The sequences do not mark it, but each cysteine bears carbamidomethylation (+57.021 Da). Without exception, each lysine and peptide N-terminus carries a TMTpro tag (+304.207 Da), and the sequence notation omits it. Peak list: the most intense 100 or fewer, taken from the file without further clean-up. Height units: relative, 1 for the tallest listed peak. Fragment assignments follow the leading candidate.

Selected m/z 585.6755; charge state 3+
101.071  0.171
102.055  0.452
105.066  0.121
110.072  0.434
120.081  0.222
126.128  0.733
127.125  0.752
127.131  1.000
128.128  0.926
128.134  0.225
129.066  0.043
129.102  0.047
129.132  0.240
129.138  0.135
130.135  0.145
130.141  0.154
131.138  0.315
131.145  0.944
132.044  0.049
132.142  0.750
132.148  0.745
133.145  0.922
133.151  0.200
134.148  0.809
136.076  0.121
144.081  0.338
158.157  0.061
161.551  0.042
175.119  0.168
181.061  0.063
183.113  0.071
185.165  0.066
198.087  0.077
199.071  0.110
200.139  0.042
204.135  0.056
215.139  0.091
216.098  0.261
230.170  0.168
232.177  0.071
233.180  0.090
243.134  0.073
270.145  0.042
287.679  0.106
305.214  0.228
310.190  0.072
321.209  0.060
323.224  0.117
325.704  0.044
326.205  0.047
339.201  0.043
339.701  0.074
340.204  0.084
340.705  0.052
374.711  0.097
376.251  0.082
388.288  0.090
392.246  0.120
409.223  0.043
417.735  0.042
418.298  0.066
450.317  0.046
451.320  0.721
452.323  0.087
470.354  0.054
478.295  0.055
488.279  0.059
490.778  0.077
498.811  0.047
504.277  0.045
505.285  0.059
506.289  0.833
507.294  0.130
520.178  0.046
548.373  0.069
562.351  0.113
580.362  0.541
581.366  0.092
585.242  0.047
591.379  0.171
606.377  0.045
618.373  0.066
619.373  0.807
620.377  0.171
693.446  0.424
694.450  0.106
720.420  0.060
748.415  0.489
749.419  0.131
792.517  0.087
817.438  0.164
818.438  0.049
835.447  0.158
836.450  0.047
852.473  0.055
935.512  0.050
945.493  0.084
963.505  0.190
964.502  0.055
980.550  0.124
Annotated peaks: reporter at 127.131, reporter at 131.145, reporter at 128.128, reporter at 133.145, b2 at 506.289, reporter at 134.148, b3 at 619.373, reporter at 127.125, reporter at 132.142, reporter at 132.148, reporter at 126.128, y1 at 451.320, y2 at 580.362, b4 at 748.415, imm E at 102.055, y3 at 693.446, reporter at 131.138, int. SQ at 216.098, reporter at 129.132, whole tag at 305.214, reporter at 128.134, reporter at 133.151, b6 at 963.505, imm Q at 101.071, b3 isotope at 620.377, a3 at 591.379, b5-H2O at 817.438, b5 at 835.447, reporter at 130.141, reporter at 130.135, reporter at 129.138, b4 isotope at 749.419, b2 isotope at 507.294, b1 at 392.246, y2-H2O at 562.351, y3 isotope at 694.450, y2 isotope at 581.366, int. LE-CO at 215.139, y4 at 792.517, y1 isotope at 452.323, b6-H2O at 945.493, int. SQ-H2O at 198.087, int. LE at 243.134, a4 at 720.420, b2-H2O at 488.279, a2 at 478.295, b6 isotope at 964.502, a6 at 935.512, b5-H2O isotope at 818.438, b5 isotope at 836.450
Sequences that fit:
  SNLESQVLEK [firm]
Bonds covered: 9 of 9
From protein: Tubulin-specific chaperone C (TBCC, Q15814)
Position in protein: 187-196
Species: Homo sapiens
Precursor neutral mass: 1754.005 Da

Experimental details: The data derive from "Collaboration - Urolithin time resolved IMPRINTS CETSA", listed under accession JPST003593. Species of origin: Homo sapiens. Experimental condition: strain: HEK293; material: cells; fraction: 8. Enzymatic digestion was performed using trypsin. Spectra were recorded on Q Exactive using HCD fragmentation.